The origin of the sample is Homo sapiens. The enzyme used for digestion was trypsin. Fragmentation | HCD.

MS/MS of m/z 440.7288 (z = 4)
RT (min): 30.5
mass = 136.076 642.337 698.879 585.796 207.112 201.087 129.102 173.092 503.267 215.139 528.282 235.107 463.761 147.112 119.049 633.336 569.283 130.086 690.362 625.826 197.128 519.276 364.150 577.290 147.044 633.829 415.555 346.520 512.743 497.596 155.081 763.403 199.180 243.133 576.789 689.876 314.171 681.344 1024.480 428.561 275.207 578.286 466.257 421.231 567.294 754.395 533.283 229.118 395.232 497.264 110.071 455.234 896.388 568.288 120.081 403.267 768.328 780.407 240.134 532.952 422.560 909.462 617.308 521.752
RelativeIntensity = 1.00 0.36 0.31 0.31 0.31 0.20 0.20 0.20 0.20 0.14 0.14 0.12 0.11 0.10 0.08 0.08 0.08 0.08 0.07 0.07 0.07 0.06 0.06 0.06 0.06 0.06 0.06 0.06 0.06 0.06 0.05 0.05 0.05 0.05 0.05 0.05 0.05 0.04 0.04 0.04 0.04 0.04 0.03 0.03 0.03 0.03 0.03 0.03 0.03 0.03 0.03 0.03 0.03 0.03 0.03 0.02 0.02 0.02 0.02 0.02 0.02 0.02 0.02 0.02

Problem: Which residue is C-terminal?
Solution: The residue is lysine (K).

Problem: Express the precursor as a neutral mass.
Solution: It is 1758.886 Da, since (m/z − 1.00728) × 4 gives that value.

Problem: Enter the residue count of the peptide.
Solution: 14 residues in total.

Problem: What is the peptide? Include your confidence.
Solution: YAELLDEHRTEQKK
Estimated confidence: 99%

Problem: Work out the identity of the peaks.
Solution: 110.071 immonium H, 129.102 y1-H2O, 130.086 y1-NH3, 136.076 immonium Y, 147.112 y1, 173.092 int AE-CO, 201.087 int AE, 207.112 a2, 215.139 int EL-CO, 229.118 int LD, 235.107 b2, 243.133 int EL, 275.207 y2, 314.171 int AEL, 364.150 b3, 395.232 y6^2, 403.267 y3, 428.561 y10^3, 463.761 y7^2, 466.257 y11^3, 519.276 y8-H2O^2, 528.282 y8^2, 532.952 y13^3, 533.283 y13^3 iso1, 576.789 y9-H2O^2, 577.290 y9-H2O^2 iso1, 585.796 y9^2, 633.336 y10-H2O^2, 633.829 y10-NH3^2, 642.337 y10^2, 689.876 y11-H2O^2, 690.362 y11-NH3^2, 698.879 y11^2, 754.395 y12-H2O^2, 763.403 y12^2

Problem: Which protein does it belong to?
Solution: Beta-taxilin (TXLNB, Q8N3L3), residues 169 to 182.

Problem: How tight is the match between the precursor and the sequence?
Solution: The error is -2.3 ppm, given a calculated m/z of 440.7298.

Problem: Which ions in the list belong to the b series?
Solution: b2 and b3.

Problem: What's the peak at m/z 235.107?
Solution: The peak at m/z 235.107 comes from b2, that is, the first 2 residues (YA), charge 1+.